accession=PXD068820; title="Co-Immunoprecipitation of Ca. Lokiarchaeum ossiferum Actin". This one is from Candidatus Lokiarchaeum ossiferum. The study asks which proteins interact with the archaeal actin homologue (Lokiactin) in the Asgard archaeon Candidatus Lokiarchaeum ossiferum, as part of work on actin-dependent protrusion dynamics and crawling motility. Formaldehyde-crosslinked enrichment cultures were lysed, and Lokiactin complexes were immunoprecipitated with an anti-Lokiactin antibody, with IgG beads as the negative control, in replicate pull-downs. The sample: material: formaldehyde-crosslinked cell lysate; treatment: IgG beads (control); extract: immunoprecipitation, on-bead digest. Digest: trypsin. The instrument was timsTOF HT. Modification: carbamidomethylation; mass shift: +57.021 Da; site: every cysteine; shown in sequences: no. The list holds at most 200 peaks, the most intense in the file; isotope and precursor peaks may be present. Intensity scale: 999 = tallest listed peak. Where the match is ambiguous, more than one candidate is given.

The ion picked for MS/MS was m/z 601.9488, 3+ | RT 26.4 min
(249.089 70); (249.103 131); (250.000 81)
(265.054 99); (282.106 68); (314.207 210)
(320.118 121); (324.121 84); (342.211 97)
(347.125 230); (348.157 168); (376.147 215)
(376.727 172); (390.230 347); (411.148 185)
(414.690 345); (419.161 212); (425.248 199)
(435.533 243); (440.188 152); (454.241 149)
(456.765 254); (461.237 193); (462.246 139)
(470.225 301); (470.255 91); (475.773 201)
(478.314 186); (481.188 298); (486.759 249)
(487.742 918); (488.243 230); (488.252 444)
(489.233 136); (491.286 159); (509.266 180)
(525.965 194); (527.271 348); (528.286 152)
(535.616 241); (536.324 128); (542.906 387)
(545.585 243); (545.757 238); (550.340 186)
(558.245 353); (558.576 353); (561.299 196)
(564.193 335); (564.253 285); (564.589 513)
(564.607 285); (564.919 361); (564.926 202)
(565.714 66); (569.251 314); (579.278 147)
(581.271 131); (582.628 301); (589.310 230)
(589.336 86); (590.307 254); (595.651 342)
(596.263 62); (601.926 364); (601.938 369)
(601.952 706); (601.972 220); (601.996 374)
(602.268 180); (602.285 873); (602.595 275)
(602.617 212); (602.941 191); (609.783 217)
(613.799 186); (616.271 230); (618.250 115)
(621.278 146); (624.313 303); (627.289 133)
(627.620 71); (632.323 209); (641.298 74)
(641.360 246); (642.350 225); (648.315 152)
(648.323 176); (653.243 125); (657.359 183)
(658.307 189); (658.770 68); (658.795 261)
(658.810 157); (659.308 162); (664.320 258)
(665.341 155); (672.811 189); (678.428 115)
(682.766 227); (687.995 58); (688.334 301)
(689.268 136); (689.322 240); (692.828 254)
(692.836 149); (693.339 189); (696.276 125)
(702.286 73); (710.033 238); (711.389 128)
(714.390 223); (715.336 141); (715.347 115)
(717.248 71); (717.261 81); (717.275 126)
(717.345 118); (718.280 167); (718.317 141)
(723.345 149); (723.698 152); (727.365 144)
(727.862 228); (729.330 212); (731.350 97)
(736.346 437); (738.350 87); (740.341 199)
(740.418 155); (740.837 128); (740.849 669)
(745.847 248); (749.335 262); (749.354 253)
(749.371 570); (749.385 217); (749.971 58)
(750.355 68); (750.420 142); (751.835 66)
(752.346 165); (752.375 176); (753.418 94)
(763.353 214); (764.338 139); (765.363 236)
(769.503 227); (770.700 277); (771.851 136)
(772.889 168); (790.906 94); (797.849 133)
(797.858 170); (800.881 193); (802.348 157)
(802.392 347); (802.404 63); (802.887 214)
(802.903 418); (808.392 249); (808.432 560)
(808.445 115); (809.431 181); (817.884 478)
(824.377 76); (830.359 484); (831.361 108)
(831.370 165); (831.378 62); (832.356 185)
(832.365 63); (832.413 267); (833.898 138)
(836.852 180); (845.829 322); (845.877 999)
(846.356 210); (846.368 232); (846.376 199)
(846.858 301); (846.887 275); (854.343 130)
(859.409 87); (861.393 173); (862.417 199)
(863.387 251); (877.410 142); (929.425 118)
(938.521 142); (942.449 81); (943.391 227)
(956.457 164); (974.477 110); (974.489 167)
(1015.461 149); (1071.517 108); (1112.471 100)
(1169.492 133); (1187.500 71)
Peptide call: IPDYPEDPQTDEEKK, good
Chemical formula: C78H118N18O31
Precursor mass error: +2.0 ppm
Backbone bonds with an ion: 7 of 14
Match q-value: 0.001
Protein: Isocitrate dehydrogenase (NADP(+)) (NEF87_000071, A0ABY6HMJ4)
Protein positions: 109-123
Precursor neutral mass: 1802.825 Da
Explained peaks:
mz,ion
845.877,y14++
487.742,y8++
601.952,parent+++
749.371,y6+
564.589,y14+++ 13C
830.359,b7+
564.919,y14+++ 13C2
564.253,y14+++
488.243,y8++ 13C
609.783,y10++
564.926,y14+++ 13C2
846.376,y14++ 13C
658.307,y11++
648.323,y5+
974.489,y8+
831.370,b7+ 13C
659.308,y11++ 13C2
658.810,y11++ 13C
715.336,b6+
489.233,b4+
831.361,b7+ 13C
731.350,y6-H2O+
859.409,y7-H2O+